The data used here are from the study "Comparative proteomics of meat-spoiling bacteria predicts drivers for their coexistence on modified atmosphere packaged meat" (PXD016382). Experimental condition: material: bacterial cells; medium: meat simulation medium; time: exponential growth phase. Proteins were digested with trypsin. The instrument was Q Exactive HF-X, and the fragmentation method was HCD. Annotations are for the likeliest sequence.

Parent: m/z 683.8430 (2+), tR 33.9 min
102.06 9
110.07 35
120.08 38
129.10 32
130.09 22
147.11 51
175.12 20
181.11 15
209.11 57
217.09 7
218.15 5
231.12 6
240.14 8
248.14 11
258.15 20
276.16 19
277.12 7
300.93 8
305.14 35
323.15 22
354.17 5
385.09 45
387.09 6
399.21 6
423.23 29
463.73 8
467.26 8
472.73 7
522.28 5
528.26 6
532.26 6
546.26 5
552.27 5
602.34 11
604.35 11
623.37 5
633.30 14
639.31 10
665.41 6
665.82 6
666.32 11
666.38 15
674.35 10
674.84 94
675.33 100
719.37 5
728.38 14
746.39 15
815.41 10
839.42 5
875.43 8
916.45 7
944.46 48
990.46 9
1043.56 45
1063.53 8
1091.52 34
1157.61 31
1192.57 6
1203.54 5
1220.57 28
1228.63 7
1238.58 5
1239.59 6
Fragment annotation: y1 147.11, y2 276.16, y3 423.23, y4 552.27, y5 639.31, y7 839.42, b3 399.21, b4 528.26, b6 728.38, b7 815.41, b8 944.46, b8²⁺ 472.73, b9 1091.52, b9²⁺ 546.26, b10 1220.57, y1-H2O 129.10, y1-NH3 130.09, y2-H2O 258.15, b8-H2O²⁺ 463.73, b10-NH3 1203.54, a8 916.45, a9 1063.53, a10 1192.57, precursor-H2O²⁺ 674.84, precursor-NH3²⁺ 675.33, internal ES 217.09, internal EF 277.12, imm E 102.06, imm F 120.08
What it could be:
- QRNESLSEFEK (0.99)
Elemental formula: C57H91N17O22; Monoisotopic mass: 1365.6525 Da; Mass error: +13.9 ppm; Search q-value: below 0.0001; Taxon: Leuconostoc gasicomitatum; Order not fixed by the main ion series: Q1-N3, S5-L6
Probably mixed in: HANPNLDVSVGSR, charge 2, m/z 683.36; its peaks: y1 175.12, b2 209.11, b3 323.15, y6 604.35, y7 719.37, y10 1043.56, y11 1157.61, y12 1228.63